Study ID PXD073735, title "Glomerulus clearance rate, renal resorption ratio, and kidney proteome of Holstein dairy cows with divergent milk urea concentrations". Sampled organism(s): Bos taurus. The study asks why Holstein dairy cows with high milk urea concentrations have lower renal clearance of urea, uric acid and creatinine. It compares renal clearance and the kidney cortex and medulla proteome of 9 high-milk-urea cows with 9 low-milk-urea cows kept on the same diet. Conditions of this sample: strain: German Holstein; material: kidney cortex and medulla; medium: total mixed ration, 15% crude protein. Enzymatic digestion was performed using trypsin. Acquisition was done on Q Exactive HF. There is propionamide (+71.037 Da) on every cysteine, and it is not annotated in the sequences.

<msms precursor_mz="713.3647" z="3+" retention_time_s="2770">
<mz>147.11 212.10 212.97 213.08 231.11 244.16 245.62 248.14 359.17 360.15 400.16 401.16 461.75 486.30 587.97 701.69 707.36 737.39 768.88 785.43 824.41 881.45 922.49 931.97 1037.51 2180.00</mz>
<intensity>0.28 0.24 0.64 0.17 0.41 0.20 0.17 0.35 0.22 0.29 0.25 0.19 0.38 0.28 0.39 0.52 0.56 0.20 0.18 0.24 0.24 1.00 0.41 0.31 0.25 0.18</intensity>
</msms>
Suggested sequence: QFTPCQLLVDHANNPNKK
Match confidence: highly likely, 90%
Alternative assignments: none
Modified residues: only the fixed ones
Elemental formula: C93H148N28O28S
Intensity explained: 69%
Precursor neutral mass: 2137.072 Da
Residues the ladder does not order: Q1-F2, P4-V9, A12-N14, P15-K17
Fragment assignments: 147.11 (y1), 212.10 (internal-NP), 248.14 (a2), 359.17 (b3-18), 360.15 (b3-17), 400.16 (internal-PCQ), 461.75 (y8^2), 486.30 (y4), 587.97 (y15^3), 707.36 (p-18^3), 737.39 (y13-17^2), 785.43 (y7), 824.41 (y14-17^2), 881.45 (y15^2), 922.49 (y8), 931.97 (y16^2), 1037.51 (y9)